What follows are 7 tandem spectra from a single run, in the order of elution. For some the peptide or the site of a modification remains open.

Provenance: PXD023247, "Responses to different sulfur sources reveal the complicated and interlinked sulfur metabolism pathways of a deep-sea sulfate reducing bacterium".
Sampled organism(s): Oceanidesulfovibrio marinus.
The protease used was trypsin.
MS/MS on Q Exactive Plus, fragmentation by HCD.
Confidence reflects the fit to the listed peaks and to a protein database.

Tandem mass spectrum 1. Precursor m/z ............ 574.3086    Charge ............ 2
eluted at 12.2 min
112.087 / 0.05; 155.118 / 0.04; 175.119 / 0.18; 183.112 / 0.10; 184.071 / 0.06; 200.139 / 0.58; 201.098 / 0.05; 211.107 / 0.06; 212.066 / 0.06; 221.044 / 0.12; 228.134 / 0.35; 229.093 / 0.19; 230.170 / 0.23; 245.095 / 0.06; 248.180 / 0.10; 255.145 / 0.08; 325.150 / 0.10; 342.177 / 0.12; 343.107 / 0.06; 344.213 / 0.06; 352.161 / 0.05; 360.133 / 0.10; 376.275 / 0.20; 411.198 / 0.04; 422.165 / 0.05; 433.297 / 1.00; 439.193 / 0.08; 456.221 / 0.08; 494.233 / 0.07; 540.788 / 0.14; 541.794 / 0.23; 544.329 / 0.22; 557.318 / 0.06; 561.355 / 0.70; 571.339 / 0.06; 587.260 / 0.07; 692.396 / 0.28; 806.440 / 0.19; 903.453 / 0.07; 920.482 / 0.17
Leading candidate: NLNNMQGK[TMT6plex]
Probability: 99%
Intensity explained: 74%; Backbone bonds with an ion: 6 of 7; Taxon: Oceanidesulfovibrio marinus; Observed mass: 1146.603 Da
Identified fragments: 200.14 a2 | 201.10 int. NN-CO | 211.11 b2-NH3 | 228.13 b2 | 229.09 int. NN | 230.17 cleaved tag | 325.15 b3-NH3 | 342.18 b3 | 360.13 int. NNM | 376.28 y1 | 433.30 y2 | 439.19 b4-NH3 | 456.22 b4 | 544.33 y3-NH3 | 561.36 y3 | 587.26 b5 | 692.40 y4 | 806.44 y5 | 903.45 y6-NH3 | 920.48 y6

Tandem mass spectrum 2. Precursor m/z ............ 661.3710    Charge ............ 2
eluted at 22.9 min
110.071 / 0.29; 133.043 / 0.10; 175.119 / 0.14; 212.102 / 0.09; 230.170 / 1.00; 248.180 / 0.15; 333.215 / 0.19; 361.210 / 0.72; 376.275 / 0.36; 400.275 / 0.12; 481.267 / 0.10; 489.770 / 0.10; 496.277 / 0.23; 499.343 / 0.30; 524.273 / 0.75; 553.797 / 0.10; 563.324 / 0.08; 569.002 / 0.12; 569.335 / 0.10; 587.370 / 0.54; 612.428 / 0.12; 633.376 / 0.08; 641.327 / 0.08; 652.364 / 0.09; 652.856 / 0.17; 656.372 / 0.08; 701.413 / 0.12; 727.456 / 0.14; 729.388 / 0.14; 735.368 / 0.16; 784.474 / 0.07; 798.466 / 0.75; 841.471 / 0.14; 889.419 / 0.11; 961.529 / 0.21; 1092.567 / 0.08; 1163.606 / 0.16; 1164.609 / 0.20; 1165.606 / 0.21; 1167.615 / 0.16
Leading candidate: [TMT6plex]-MYPNPNK[TMT6plex]
Probability: 98%
Intensity explained: 62%; Backbone bonds with an ion: 5 of 6; Observed mass: 1320.727 Da
Identified fragments: 212.10 int. PN | 230.17 cleaved tag | 333.22 a1 | 361.21 b1 | 376.28 y1 | 481.27 y6 2+ | 496.28 a2 | 524.27 b2 | 587.37 y3 | 652.36 parent-H2O 2+ | 652.86 parent-NH3 2+ | 701.41 y4 | 735.37 b4 | 798.47 y5 | 961.53 y6

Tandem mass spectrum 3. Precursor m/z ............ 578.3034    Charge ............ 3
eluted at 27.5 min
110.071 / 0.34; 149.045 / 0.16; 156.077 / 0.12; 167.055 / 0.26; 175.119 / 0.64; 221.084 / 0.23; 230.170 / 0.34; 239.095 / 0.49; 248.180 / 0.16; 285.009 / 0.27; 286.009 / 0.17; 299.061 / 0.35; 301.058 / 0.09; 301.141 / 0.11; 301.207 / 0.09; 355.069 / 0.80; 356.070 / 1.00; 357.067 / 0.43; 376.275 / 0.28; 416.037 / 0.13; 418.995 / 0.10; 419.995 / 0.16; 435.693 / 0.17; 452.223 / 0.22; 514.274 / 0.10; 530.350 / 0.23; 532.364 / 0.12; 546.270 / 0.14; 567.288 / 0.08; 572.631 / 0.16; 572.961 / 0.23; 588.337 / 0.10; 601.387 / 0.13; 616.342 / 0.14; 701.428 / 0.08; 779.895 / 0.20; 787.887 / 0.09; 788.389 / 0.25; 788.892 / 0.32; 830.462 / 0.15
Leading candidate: not identified
Observed mass: 1731.888 Da

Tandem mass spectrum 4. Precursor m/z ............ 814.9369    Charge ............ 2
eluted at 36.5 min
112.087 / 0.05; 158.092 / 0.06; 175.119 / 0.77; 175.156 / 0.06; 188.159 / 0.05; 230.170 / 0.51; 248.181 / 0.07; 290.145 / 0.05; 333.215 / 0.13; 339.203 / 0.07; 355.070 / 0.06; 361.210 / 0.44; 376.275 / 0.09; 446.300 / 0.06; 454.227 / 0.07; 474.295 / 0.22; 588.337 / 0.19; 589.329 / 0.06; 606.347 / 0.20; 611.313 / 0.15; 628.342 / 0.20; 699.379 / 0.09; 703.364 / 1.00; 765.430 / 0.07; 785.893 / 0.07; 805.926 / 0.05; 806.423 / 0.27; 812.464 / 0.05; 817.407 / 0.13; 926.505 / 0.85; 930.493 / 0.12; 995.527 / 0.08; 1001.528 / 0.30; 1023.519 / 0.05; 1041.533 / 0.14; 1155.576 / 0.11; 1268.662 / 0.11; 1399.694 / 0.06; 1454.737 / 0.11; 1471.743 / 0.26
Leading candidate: [TMT6plex]-MLNN[Deamidated]NLAPLQDR
Probability: 99%
Intensity explained: 83%; Backbone bonds with an ion: 9 of 11; Observed mass: 1627.859 Da
Identified fragments: 112.09 immonium R-NH3 | 158.09 y1-NH3 | 175.12 y1 | 230.17 cleaved tag | 290.15 y2 | 333.22 a1 | 339.20 int. PLQ | 361.21 b1 | 446.30 a2 | 454.23 int. PLQD | 474.30 b2 | 588.34 b3 | 611.31 y5-NH3 | 628.34 y5 | 699.38 y6 | 703.36 b4 | 805.93 parent-H2O 2+ | 806.42 parent-NH3 2+ | 812.46 y7 | 817.41 b5 | 926.51 y8 | 930.49 b6 | 1001.53 b7 | 1023.52 y9-H2O | 1041.53 y9 | 1155.58 y10 | 1268.66 y11

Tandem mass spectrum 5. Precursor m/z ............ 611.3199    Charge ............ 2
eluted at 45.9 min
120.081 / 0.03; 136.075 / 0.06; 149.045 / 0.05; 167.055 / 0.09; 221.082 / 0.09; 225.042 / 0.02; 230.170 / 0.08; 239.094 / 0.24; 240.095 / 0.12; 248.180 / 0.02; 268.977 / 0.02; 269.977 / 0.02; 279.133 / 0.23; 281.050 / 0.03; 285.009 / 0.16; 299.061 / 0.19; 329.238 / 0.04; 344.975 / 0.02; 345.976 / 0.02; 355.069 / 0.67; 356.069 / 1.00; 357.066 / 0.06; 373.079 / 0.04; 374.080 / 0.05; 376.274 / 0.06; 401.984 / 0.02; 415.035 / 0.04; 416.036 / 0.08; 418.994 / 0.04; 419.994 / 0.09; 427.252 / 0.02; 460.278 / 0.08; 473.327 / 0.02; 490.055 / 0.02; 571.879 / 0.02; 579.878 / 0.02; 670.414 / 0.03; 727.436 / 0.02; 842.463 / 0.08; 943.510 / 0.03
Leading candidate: [TMT6plex]-VMPLGDTPY
Probability: 75%
Could also be: another sequence or form 25%
Observed mass: 1220.625 Da
Identified fragments: 136.08 immonium Y | 230.17 cleaved tag | 279.13 y2 | 329.24 b1 | 460.28 b2 | 670.41 b4 | 727.44 b5 | 842.46 b6 | 943.51 b7

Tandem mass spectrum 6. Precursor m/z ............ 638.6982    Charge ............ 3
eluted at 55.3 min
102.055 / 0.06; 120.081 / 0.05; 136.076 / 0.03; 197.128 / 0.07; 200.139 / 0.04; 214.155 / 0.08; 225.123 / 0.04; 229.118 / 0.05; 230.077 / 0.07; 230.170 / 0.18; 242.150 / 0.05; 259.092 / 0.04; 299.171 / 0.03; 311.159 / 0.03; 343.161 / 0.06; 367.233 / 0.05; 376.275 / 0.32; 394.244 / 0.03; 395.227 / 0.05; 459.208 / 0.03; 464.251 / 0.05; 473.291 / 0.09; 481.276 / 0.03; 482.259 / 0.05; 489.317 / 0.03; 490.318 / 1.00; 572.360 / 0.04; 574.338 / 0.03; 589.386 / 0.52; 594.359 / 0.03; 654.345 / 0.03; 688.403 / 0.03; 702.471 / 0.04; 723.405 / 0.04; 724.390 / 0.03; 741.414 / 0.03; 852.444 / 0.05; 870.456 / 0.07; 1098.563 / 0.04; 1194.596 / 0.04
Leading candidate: QLGLSLEELDNLVNK[TMT6plex]
Probability: 99%
Intensity explained: 88%; Backbone bonds with an ion: 9 of 14; Taxon: Oceanidesulfovibrio marinus; Observed mass: 1913.073 Da
Identified fragments: 102.06 immonium E | 214.16 a2 | 225.12 b2-NH3 | 229.12 int. LD | 230.08 int. DN | 230.17 cleaved tag | 242.15 b2 | 259.09 int. EE | 299.17 b3 | 343.16 int. LDN | 376.28 y1 | 394.24 b4-H2O | 395.23 b4-NH3 | 459.21 int. SLEE | 473.29 y2-NH3 | 481.28 b5-H2O | 482.26 b5-NH3 | 490.32 y2 | 572.36 y3-NH3 | 589.39 y3 | 594.36 b6-H2O | 702.47 y4 | 723.41 b7-H2O | 724.39 b7-NH3 | 741.41 b7 | 852.44 b8-H2O | 870.46 b8 | 1098.56 b10 | 1194.60 b11-H2O

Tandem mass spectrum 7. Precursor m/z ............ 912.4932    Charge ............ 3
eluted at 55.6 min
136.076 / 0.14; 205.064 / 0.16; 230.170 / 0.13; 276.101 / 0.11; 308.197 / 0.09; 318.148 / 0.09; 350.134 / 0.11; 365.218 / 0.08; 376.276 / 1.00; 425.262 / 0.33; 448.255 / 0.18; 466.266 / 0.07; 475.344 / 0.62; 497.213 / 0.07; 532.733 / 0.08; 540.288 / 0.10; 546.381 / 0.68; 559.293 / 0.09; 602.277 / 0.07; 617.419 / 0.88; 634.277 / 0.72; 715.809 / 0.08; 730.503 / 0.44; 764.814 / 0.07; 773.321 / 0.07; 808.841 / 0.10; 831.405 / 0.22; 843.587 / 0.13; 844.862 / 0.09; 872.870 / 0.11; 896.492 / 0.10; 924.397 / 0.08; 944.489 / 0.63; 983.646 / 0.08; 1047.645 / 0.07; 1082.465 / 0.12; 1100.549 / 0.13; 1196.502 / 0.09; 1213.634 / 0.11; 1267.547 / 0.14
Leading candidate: [TMT6plex]-TQQDELPPLGTIIFENAVN[Deamidated]HLR
Probability: 85%
Could also be: another sequence or form 15%
Intensity explained: 20%; Backbone bonds with an ion: 6 of 21; Observed mass: 2734.458 Da
Identified fragments: 230.17 cleaved tag | 425.26 y3 | 540.29 y4 | 831.41 b5 | 896.49 y16 2+ | 944.49 b6 | 1100.55 y9 | 1213.63 y10